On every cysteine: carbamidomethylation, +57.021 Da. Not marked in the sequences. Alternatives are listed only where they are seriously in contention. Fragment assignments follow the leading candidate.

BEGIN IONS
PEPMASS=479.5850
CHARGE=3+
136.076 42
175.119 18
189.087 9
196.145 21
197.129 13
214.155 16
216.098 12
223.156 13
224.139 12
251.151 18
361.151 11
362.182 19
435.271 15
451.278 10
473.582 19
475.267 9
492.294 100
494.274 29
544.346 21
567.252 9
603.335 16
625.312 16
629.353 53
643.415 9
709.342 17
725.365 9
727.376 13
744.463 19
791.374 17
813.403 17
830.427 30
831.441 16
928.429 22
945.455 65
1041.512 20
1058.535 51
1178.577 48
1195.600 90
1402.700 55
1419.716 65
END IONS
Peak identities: y1 at 175.119; y3 at 435.271; y5 at 629.353; y7 at 830.427; y9 at 1058.535; y10 at 1195.600; b4 at 492.294; b8 at 945.455; y7-NH3 at 813.403; y9-NH3 at 1041.512; y10-NH3 at 1178.577; b2-H2O at 224.139; b3-NH3 at 362.182; b4-NH3 at 475.267; b7-NH3 at 791.374; b8-NH3 at 928.429; a2 at 214.155; precursor-H2O^3 at 473.582; int(LH-CO) at 223.156; int(LH) at 251.151
Ranking:
* QLHLDSNHGFIR 0.99
Formula: C63H97N21O18; Calculated monoisotopic mass: 1435.7320 Da; Matched intensity: 61%; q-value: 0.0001; Neutral mass: 1435.733 Da

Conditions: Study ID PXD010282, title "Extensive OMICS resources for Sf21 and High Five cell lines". The study's record names Spodoptera frugiperda and Trichoplusia ni. Experimental condition: strain: High Five; material: cells; extract: tryptic peptides, high pH reversed-phase prefractionated; method: MaxQuant Andromeda peak list, HCD FTMS. The digest was prepared with trypsin. These are deconvoluted peaks, so an ion of higher charge, the precursor included, can appear at its 1+ m/z.